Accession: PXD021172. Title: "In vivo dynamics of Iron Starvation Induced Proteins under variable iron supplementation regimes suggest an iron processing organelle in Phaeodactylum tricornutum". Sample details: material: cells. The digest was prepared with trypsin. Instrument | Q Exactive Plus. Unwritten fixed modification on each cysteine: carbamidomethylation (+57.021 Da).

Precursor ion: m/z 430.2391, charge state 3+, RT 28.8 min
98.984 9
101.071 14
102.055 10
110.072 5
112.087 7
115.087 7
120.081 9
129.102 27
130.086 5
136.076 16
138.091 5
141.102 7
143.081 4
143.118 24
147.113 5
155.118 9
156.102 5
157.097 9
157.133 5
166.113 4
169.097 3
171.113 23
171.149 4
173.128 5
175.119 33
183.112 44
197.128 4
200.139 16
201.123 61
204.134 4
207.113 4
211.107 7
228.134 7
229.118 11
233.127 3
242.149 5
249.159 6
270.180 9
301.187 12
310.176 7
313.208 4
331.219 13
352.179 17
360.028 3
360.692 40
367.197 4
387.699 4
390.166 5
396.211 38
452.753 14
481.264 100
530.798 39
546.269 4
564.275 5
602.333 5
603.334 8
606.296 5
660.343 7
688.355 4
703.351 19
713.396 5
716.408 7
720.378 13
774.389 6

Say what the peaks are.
[(102.055, "a1"), (112.087, "imm. R-17"), (129.102, "int(VG-28)"), (136.076, "imm. Y"), (141.102, "int(AP-28)"), (143.118, "int(GL-28)"), (157.097, "int(VG)"), (166.113, "y2(2+)"), (169.097, "int(AP)"), (171.113, "int(GL)"), (175.119, "y1"), (201.123, "a2"), (211.107, "b2-18"), (229.118, "b2"), (242.149, "int(GLA)"), (270.180, "int(VGL)"), (310.176, "b3-18"), (313.208, "y2-18"), (331.219, "y2"), (352.179, "y5-17(2+)"), (360.692, "y5(2+)"), (367.197, "b4-18"), (387.699, "y6-17(2+)"), (390.166, "int(PYE)"), (396.211, "y6(2+)"), (452.753, "y7(2+)"), (481.264, "y8(2+)"), (530.798, "y9(2+)"), (546.269, "int(PYER)"), (606.296, "y4-17"), (703.351, "y5-17"), (720.378, "y5"), (774.389, "y6-17")]

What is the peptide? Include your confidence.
{"EVVGLAPYERR": 0.99}

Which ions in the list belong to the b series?
b2.

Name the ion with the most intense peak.
m/z: 481.264 | Ion: y8(2+) | Description: the last 8 residues (GLAPYERR), charge 2+